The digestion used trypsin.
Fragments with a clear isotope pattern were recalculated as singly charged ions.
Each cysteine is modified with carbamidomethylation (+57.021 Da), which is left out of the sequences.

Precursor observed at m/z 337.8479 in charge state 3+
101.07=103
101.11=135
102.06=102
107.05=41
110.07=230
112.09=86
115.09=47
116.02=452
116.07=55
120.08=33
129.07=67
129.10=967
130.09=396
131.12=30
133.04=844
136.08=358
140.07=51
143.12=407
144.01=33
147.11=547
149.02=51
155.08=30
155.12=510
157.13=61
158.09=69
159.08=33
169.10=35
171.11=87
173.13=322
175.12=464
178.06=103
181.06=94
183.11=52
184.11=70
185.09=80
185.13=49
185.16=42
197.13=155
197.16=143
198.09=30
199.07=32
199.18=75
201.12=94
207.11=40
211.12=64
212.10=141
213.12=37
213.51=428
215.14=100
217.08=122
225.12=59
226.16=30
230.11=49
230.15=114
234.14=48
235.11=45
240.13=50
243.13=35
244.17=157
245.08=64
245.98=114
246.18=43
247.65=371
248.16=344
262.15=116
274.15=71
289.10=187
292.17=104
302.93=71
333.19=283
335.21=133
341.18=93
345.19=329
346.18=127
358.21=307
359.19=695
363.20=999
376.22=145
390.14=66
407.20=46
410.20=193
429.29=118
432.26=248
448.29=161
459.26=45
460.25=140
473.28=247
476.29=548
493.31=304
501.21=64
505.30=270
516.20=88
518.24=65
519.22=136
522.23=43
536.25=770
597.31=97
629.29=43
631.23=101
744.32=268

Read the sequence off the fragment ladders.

For the precursor at m/z 337.8479 in charge state 3+, the neutral mass is 1010.522 Da.

y ions read from the C-terminal end; the starting point is water plus a proton (19.018):
y1 147.11: +128.09 = K
y2 248.16: +101.05 = T
y3 376.22: +128.06 = Q
y4 536.25: +160.03 = C(+57.02)
Last y ion to MH+: 475.28 = residues left unassigned

The b series is read from the N-terminus and starts from a proton (1.007):
b2 292.17: +291.16 = a gap that may be K + Y (this step gives no order)
b3 363.20: +71.03 = A
b4 476.29: +113.09 = L/I

That gives (291.16 Da)ALCQTK; these steps do not settle the rest. Read L as L or I.

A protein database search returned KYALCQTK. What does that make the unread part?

KY weighs 291.158, for the gap of 291.16.
Calculated mass 1010.522 Da; observed 1010.522 Da.

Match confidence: 99%
Marked peaks:
imm(Q) 101.07
a1+ 101.11
y2-NH3++ 116.07
y1-H2O+ 129.10
y1-NH3+ 130.09
imm(C(cam)) 133.04
imm(Y) 136.08
y1+ 147.11
y2-H2O+ 230.15
y2+ 248.16
b2-H2O+ 274.15
b2+ 292.17
a3+ 335.21
b3-H2O+ 345.19
b3-NH3+ 346.18
y3-H2O+ 358.21
y3-NH3+ 359.19
b3+ 363.20
y3+ 376.22
int CQT 390.14
a4+ 448.29
b4-NH3+ 459.26
b4+ 476.29
y4-H2O+ 518.24
y4-NH3+ 519.22
y4+ 536.25